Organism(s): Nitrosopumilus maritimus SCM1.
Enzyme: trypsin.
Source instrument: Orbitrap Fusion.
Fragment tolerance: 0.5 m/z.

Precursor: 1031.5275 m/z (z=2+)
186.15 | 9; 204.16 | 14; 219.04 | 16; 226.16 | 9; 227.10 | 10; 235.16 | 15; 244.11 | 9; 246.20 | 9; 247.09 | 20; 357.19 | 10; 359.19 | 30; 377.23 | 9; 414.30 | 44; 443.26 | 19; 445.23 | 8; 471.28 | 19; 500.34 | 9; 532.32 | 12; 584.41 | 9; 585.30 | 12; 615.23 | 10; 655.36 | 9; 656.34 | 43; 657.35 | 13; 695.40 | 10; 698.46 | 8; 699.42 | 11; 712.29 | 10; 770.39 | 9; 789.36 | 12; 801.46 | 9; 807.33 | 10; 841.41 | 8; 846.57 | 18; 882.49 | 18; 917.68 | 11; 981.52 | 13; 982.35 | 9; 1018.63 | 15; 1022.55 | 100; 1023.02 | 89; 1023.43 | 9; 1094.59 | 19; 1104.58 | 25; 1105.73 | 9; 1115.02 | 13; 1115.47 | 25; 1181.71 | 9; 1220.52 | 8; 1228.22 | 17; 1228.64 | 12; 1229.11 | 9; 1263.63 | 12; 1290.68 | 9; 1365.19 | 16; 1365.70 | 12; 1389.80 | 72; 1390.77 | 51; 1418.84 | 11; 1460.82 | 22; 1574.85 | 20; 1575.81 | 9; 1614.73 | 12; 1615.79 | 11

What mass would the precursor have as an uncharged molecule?
2061.040 Da, obtained as 2 × (m/z − 1.00728).

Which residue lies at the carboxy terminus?
R (arginine).

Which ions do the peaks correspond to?
359.19 is y3 | 882.49 is y7 | 981.52 is y8 | 1094.59 is y9 | 1389.80 is y12 | 695.40 is y12++ | 1460.82 is y13 | 1574.85 is y14 | 226.16 is b2 | 770.39 is b7 | 471.28 is b4-NH3 | 584.41 is b5-H2O | 585.30 is b5-NH3 | 655.36 is b6-H2O | 656.34 is b6-NH3 | 841.41 is a8 | 1022.55 is precursor-H2O++ | 657.35 is b6-NH3 isotope | 982.35 is y8 isotope | 1390.77 is y12 isotope | 1575.81 is y14 isotope

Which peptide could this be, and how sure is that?
QPYVNAPVVLVFC[Carbamidomethyl]TDPSR
Match confidence: almost certain
Alternative assignments: nothing close